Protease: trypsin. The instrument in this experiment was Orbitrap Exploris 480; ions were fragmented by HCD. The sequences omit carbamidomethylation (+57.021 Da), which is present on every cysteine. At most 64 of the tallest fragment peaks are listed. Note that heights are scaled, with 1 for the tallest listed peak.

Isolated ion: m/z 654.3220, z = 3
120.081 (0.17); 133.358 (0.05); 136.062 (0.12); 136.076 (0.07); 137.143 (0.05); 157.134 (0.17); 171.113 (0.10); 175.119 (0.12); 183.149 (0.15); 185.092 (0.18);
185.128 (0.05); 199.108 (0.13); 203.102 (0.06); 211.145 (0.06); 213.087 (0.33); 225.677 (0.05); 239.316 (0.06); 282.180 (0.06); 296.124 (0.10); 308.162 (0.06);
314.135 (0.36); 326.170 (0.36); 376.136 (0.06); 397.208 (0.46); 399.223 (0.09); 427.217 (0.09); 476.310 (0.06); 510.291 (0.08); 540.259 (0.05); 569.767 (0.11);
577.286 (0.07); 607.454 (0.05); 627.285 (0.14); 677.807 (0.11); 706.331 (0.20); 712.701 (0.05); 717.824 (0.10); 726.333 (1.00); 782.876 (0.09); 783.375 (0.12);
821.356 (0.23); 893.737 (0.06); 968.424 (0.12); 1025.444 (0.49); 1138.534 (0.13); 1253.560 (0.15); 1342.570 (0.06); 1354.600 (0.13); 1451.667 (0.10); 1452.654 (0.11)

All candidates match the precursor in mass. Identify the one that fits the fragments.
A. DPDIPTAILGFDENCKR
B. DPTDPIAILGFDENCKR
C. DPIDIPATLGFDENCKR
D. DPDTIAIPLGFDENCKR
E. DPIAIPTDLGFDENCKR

DPIAIPTDLGFDENCKR, labeled E. Matching b and y ions: 9 for A, 10 for B, 10 for C, 9 for D and 19 for E.

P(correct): 99%
Fragment assignments: y1 at 175.119; y4 at 577.286; y5 at 706.331; y6 at 821.356; y7 at 968.424; y8 at 1025.444; y9 at 1138.534; y9++ at 569.767; y10 at 1253.560; y10++ at 627.285; y11 at 1354.600; y11++ at 677.807; y12 at 1451.667; y12++ at 726.333; y13++ at 782.876; b2 at 213.087; b3 at 326.170; b4 at 397.208; b5 at 510.291; y12-NH3++ at 717.824; b3-H2O at 308.162; a2 at 185.092; int(IA-CO) at 157.134; int(LG) at 171.113; int(PI-CO) at 183.149; int(IA) at 185.128; int(PT) at 199.108; int(PI) at 211.145; int(PIA) at 282.180; int(PTD-H2O) at 296.124; int(PTD) at 314.135; int(IPTD) at 427.217; imm F at 120.081; y13++ isotope at 783.375